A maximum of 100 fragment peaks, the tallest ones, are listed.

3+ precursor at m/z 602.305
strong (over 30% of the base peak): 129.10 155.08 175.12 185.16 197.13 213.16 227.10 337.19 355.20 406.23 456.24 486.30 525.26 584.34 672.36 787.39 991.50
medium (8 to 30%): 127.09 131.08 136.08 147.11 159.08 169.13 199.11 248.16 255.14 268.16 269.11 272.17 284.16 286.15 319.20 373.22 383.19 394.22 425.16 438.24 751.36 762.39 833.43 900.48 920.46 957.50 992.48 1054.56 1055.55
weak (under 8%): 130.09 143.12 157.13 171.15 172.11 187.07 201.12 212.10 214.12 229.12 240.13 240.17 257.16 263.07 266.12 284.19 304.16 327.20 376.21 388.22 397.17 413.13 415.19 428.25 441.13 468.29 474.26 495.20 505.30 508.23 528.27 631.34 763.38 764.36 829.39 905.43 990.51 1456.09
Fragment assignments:
175.12	y1 +R
272.17	y2 +P
373.22	y3 +T
486.30	y4 +L
672.36	y6 +AD
787.39	y7 +D
900.48	y8 +L
957.50	y9 +G
1054.56	y10 +P
257.16	b2 +KQ
394.22	b3 +H
525.26	b4 +M
751.36	b6 +PE
905.43	b8 +PG
255.14	y2-NH3
468.29	y4-H2O
240.13	b2-NH3
376.21	b3-H2O
508.23	b4-NH3
268.16	internal PGL
383.19	internal PGLD
397.17	internal QHM
495.20	internal HMPE
First choice: KQHMPEPGLDADLTPR
Match confidence: very strong, 99%
Lower-ranked matches: none in contention
Molecular formula: C77H125N23O25S; Monoisotopic mass: 1803.8938 Da; Backbone bonds with an ion: 12 of 15; Residues whose order the peaks leave open: K1-Q2, P5-E6, A11-D12

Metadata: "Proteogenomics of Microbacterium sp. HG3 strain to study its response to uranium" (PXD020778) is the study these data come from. The sample was prepared from Microbacterium sp. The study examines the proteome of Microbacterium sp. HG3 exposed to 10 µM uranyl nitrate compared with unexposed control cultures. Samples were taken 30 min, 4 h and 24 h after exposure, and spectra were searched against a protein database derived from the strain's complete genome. Recorded for this sample: strain: HG3. The proteins had been digested by trypsin. These spectra were measured on Q Exactive HF.